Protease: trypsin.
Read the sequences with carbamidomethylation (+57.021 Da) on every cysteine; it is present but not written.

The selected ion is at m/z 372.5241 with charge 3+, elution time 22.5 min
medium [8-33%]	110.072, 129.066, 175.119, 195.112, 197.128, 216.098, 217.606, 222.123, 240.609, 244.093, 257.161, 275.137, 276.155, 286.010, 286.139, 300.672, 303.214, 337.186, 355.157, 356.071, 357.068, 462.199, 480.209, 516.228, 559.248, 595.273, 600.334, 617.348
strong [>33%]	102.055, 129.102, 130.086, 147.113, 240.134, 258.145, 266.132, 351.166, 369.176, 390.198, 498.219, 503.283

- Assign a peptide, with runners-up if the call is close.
  EKEEPLNEK
Confidence in the match: confident, 99%

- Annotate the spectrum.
  y1 147.11, y2 276.16, y3 390.20, y4 503.28, y5 600.33, y5²⁺ 300.67, b2 258.15, b4 516.23, y1-H2O 129.10, y1-NH3 130.09, b2-H2O 240.13, b3-H2O 369.18, b4-H2O 498.22, b5-H2O 595.27, a1 102.06, int. NE-CO 216.10, int. NE 244.09

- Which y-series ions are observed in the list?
  y1, y2, y3, y4 and y5.